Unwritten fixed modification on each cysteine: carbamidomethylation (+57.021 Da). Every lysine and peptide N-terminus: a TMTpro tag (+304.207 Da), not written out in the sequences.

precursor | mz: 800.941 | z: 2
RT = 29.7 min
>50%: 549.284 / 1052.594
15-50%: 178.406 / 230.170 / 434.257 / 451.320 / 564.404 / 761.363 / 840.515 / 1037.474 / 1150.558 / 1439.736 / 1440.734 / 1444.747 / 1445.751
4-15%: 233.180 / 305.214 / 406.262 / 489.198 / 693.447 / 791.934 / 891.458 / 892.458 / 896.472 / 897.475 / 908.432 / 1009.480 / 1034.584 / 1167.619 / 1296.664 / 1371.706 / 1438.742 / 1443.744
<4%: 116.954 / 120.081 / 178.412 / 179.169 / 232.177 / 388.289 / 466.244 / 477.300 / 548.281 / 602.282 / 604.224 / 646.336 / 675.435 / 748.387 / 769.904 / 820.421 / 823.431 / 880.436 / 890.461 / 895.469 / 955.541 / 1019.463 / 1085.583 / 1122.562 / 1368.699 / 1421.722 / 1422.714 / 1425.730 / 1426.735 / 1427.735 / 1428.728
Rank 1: EDPDFEIK
Confidence in the match: 0.99
Calculated mass: 1599.8641 Da; Bonds covered: 7 of 7; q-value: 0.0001; Residues whose order the peaks leave open: none
Fragment assignments:
| m/z | ion |
|---|---|
| 451.32 | y1+ +K |
| 564.40 | y2+ +I |
| 693.45 | y3+ +E |
| 840.52 | y4+ +F |
| 955.54 | y5+ +D |
| 1052.59 | y6+ +P |
| 1167.62 | y7+ +D |
| 434.26 | b1+ +E |
| 549.28 | b2+ +D |
| 646.34 | b3+ +P |
| 761.36 | b4+ +D |
| 908.43 | b5+ +F |
| 1037.47 | b6+ +E |
| 1150.56 | b7+ +I |
| 675.44 | y3-H2O+ |
| 1034.58 | y6-H2O+ |
| 1019.46 | b6-H2O+ |
| 406.26 | a1+ |
| 880.44 | a5+ |
| 1009.48 | a6+ |
| 1122.56 | a7+ |
| 791.93 | prec-H2O++ |
| 489.20 | internal-PDFE |
| 602.28 | internal-PDFEI |
| 120.08 | F immonium |
| 305.21 | tag ion |

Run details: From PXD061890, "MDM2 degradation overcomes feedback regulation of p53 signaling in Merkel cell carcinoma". This one is from Homo sapiens. Digest: trypsin. Instrument: Orbitrap Fusion Lumos; fragmentation: HCD.